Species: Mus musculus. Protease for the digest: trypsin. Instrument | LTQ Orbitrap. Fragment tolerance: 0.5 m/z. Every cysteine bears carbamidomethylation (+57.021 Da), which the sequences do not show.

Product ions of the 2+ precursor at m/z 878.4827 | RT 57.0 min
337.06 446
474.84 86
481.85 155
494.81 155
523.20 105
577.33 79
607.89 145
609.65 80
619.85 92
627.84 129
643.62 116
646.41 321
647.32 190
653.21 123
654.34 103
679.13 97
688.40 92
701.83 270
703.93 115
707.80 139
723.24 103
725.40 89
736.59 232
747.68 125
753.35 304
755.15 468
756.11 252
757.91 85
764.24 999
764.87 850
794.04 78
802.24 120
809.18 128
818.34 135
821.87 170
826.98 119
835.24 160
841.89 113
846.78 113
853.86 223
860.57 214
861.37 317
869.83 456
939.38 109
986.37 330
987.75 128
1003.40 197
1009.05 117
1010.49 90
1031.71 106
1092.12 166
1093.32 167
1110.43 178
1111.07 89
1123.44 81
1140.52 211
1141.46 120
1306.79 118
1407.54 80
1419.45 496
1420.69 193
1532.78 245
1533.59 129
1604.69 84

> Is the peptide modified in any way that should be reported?
The answer is yes: a heavy SILAC label on K16.

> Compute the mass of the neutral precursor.
1754.951 Da, i.e. (m/z − 1.00728) × 2.

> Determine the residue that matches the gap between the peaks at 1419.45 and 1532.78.
The match is leucine or isoleucine (L/I): gap 113.33, residue mass 113.08.

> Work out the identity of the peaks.
337.06  y3
646.41  y6
818.34  y8
1003.40  y10
1140.52  y11
627.84  y12^2+
707.80  y13^2+
764.24  y14^2+
821.87  y15^2+
753.35  b6
1110.43  b10
1419.45  b13
1532.78  b14
1093.32  b10-NH3
869.83  prec-H2O^2+
1141.46  y11 M+1
1533.59  b14 M+1

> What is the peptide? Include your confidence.
IDICNHQGATPLVLAK[+6.0201]
Reliability: 99%